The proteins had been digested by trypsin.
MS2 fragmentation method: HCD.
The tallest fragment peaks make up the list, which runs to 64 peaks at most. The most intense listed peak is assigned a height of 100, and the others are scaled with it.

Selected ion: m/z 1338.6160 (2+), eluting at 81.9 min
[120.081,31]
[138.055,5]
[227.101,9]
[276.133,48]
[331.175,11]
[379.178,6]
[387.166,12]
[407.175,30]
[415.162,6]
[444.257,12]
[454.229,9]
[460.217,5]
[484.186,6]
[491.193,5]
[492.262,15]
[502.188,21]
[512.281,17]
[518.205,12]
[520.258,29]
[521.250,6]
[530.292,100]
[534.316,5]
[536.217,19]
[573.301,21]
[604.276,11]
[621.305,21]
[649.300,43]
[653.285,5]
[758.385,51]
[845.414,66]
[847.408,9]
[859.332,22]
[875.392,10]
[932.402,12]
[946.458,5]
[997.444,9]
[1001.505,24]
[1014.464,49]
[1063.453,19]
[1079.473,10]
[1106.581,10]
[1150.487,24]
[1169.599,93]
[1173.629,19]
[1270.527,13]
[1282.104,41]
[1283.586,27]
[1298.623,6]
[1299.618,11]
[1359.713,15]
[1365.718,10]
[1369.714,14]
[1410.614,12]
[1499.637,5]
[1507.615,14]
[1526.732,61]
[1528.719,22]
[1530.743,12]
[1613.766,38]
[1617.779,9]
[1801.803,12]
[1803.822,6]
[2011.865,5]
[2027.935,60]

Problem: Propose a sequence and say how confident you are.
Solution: GAFMLEPEGMSPMEPAGVSPMPGTQK
Certainty: confident, 99%

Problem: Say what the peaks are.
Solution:
120.081: Imm-F
227.101: internal EP
276.133: b3
379.178: a4
387.166: internal MPGT
407.175: b4
415.162: internal PEGM
492.262: a5
512.281: y5-H2O
520.258: b5
530.292: y5
621.305: a6
649.300: b6
758.385: y7
845.414: y8
875.392: b8
932.402: b9
1001.505: y10
1014.464: y20²⁺
1063.453: b10
1150.487: b11
1169.599: y12
1298.623: y13
1507.615: b14
1526.732: y15
1613.766: y16
1801.803: y18
2027.935: y20

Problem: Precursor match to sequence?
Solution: Theory gives m/z 1338.6125; the error is then +2.6 ppm.